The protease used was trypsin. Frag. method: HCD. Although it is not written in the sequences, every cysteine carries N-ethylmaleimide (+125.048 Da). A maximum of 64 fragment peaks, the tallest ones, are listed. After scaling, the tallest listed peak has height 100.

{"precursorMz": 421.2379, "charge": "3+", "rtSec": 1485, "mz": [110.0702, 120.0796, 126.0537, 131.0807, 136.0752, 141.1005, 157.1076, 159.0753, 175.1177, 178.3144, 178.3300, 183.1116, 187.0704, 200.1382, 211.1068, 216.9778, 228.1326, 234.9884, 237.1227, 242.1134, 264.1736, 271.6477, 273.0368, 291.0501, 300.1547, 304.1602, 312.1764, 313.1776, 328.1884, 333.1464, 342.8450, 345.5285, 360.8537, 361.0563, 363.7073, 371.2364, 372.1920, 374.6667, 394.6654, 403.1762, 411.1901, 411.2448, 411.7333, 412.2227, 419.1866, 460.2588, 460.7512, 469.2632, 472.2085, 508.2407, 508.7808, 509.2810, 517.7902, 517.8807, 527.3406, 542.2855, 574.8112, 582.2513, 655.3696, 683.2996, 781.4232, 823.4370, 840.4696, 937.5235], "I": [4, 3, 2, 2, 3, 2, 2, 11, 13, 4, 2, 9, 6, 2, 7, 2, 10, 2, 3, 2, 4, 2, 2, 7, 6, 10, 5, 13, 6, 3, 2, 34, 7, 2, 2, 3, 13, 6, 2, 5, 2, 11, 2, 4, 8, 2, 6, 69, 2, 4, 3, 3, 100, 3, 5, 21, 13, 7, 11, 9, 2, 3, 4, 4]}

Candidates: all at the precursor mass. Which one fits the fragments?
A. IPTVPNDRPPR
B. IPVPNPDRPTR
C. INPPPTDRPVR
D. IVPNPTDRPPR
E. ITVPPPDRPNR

C, sequence INPPPTDRPVR. How many b and y ions match? 2 for A, 2 for B, 10 for C, 2 for D and 2 for E.

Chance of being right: 99%
Explained peaks:
ion	m/z
y1	175.1177
y3	371.2364
y4	527.3406
y4 2+	264.1736
y7	840.4696
y8	937.5235
y8 2+	469.2632
y9 2+	517.7902
y9 3+	345.5285
y10 2+	574.8112
b2	228.1326
y1-H2O	157.1076
y5-NH3 2+	313.1776
y7-NH3	823.4370
y7-H2O 2+	411.7333
y7-NH3 2+	412.2227
y8-H2O 2+	460.2588
y8-NH3 2+	460.7512
y9-H2O 2+	508.7808
y9-NH3 2+	509.2810
b2-NH3	211.1068
a2	200.1382
internal PPPTD	508.2407